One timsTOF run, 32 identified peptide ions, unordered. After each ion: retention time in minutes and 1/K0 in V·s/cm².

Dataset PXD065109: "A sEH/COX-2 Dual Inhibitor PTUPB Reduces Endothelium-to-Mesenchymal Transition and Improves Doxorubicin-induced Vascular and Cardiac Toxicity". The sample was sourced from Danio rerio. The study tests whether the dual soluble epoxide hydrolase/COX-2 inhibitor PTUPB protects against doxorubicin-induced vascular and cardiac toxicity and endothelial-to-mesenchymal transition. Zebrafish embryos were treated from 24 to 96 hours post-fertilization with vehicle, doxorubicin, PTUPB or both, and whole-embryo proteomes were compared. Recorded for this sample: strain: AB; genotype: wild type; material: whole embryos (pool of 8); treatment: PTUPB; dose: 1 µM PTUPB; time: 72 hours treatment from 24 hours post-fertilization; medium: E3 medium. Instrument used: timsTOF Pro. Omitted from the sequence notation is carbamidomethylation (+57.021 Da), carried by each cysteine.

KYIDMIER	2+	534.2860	30.9	0.859
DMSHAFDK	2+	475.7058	23.0	0.778
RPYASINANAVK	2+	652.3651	25.4	0.934
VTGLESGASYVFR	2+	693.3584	59.9	0.932
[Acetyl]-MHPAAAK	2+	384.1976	18.9	0.737
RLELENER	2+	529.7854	22.8	0.850
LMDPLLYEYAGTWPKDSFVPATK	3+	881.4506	68.2	0.957
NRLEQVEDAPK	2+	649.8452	23.4	0.962
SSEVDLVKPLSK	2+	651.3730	63.7	0.935
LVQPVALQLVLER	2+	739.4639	67.9	1.007
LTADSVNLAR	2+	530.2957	29.4	0.817
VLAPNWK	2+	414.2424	31.1	0.711
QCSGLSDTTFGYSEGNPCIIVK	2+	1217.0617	57.8	1.214
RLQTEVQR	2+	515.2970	18.9	0.830
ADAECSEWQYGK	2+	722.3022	27.1	0.958
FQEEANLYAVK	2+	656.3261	53.3	0.938
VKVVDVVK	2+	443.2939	26.1	0.765
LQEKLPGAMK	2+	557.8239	26.9	0.855
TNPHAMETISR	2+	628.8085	22.3	0.892
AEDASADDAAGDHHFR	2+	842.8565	20.4	1.023
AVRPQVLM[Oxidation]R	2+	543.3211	23.6	0.871
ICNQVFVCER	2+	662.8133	51.3	0.901
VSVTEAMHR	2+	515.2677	24.3	0.828
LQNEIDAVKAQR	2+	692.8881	25.7	0.951
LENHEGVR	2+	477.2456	15.7	0.782
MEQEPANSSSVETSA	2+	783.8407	24.1	0.991
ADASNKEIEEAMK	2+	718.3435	25.2	0.993
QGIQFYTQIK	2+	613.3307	58.3	0.892
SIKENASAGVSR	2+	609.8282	18.9	0.887
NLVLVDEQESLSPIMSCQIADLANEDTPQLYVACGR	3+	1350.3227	67.1	1.135
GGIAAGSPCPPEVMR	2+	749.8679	51.4	0.956
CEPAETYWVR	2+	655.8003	56.4	0.905